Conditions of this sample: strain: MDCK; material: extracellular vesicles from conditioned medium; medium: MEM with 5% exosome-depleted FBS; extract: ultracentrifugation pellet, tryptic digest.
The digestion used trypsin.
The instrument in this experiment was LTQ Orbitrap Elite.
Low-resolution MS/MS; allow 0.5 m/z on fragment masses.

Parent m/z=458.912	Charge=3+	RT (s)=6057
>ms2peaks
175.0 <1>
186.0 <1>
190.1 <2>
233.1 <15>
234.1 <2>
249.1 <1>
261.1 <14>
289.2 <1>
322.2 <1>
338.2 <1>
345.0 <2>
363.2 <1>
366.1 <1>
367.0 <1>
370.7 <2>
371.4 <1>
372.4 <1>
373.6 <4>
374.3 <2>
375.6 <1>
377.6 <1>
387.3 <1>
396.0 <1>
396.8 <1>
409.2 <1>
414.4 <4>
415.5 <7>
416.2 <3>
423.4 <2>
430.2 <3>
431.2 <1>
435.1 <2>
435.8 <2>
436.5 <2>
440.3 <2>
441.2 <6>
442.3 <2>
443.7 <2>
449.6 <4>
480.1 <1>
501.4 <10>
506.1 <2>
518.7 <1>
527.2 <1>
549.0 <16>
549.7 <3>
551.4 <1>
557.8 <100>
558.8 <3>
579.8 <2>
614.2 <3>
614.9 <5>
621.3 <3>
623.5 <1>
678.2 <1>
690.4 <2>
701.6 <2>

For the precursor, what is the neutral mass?
1373.714 Da, where the mass equals 3 times (m/z − 1.00728).

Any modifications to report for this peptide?
Modifications to report: none.

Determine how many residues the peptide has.
11 residues.

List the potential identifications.
FLLDHQGELFR
Confidence in the match: 0.99
Other contenders: none found

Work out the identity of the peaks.
y9++	557.8
y9-H2O++	549.0
a2	233.1
b2	261.1
y8++	501.4
y10++	614.2
y5	621.3
b3	374.3
y7++	443.7

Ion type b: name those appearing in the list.
b2 and b3.

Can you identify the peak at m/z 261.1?
m/z 261.1 is assigned as b2, that is, the first 2 residues (FL), charge 1+.

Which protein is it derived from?
Rho GTPase activating protein 1 (ARHGAP1, A0A8C0SFP9), residues 475 to 485.